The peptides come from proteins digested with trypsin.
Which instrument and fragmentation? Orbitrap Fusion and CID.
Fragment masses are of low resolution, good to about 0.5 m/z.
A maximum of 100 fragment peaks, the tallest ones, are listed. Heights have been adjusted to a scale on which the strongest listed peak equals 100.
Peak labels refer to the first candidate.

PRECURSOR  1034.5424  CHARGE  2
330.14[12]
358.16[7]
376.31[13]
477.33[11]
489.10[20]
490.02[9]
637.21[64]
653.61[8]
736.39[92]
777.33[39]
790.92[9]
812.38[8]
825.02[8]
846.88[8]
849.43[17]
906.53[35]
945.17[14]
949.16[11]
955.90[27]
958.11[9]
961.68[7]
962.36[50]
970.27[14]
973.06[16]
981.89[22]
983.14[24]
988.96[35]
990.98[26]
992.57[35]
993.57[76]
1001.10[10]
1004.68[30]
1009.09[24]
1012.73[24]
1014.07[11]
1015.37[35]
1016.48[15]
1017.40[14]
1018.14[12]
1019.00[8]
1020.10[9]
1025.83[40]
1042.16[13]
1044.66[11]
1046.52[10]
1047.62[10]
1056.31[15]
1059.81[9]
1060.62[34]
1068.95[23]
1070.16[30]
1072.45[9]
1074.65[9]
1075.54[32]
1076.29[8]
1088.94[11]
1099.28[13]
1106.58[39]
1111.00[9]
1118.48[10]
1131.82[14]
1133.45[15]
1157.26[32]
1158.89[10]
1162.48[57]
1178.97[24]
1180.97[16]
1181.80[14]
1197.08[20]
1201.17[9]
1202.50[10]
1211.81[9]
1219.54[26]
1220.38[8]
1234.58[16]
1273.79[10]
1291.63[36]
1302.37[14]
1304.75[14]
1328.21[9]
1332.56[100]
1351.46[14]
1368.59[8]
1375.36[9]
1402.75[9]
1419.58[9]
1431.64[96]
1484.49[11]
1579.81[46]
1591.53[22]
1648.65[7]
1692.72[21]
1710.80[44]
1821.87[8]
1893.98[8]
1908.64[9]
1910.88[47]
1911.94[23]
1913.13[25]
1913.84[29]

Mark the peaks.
{"376.31": "y1 +K[+229.1629]", "477.33": "y2 +T", "637.21": "y3 +C[+57.0215]", "736.39": "y4 +V", "849.43": "y5 +I", "906.53": "y6 +G", "993.57": "y7 +S", "1106.58": "y8 +L", "1234.58": "y9 +Q", "1291.63": "y10 +G", "1579.81": "y12 +C[+57.0215]Q", "1710.80": "y13 +M", "489.10": "b2 +[+229.1629]-QM", "777.33": "b4 +C[+57.0215]Q", "962.36": "b6 +GQ", "1075.54": "b7 +L", "1162.48": "b8 +S", "1219.54": "b9 +G", "1332.56": "b10 +I", "1431.64": "b11 +V", "1692.72": "b13 +C[+57.0215]T", "1402.75": "y11-NH3", "1202.50": "b9-NH3", "330.14": "a1", "1025.83": "prec-H2O++", "1220.38": "b9 M+1"}

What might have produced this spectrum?
  [+229.1629]-QMC[+57.0215]QGQLSGIVC[+57.0215]TK[+229.1629] (99%)

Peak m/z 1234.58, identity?
The ion y9 gives the peak at m/z 1234.58; it corresponds to the last 9 residues (QLSGIVCTK), charge 1+.

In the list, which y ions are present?
y1, y2, y3, y4, y5, y6, y7, y8, y9, y10, y12 and y13.

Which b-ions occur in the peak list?
b2, b4, b6, b7, b8, b9, b10, b11 and b13.